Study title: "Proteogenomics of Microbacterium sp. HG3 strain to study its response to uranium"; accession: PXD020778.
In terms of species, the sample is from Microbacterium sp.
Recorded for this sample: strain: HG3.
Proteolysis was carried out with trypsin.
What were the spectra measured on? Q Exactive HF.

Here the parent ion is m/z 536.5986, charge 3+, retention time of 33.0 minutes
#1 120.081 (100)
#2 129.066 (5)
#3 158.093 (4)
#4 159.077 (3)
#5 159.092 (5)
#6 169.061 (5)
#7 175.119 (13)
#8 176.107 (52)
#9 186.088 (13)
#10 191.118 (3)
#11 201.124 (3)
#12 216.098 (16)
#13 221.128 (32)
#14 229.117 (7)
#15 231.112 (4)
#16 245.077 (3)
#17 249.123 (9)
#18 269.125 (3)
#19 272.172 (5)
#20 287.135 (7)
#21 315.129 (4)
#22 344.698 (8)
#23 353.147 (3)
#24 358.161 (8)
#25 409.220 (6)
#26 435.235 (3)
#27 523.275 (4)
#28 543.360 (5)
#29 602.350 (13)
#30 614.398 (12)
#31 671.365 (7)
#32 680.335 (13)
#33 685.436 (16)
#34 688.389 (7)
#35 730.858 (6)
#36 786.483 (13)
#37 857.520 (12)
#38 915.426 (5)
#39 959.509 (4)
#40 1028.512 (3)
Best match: FTGQELDEPRYPR
Confidence: near certain
Modifications: none | Elemental formula: C71H106N20O23 | Monoisotopic mass: 1606.7740 Da | Mass error: +0.0 ppm | Backbone bonds with an ion: 8 of 12 | Order not fixed by the main ion series: G3-E5, L6-D7, P9-R10
Fragment matches: 120.081 is imm(F), 158.093 is y1-NH3, 159.077 is internal TG, 175.119 is y1, 186.088 is internal GQ, 201.124 is internal LD-CO, 221.128 is a2, 229.117 is internal LD, 231.112 is b2-H2O, 245.077 is internal DE, 249.123 is b2, 269.125 is internal TGQ-H2O, 272.172 is y2, 287.135 is internal TGQ, 315.129 is internal GQE, 344.698 is y5++, 358.161 is internal ELD, 409.220 is y6++, 435.235 is y3, 523.275 is y8++, 671.365 is y5-NH3, 680.335 is y11++, 688.389 is y5, 730.858 is y12++, 915.426 is y7-NH3, 1028.512 is y8-NH3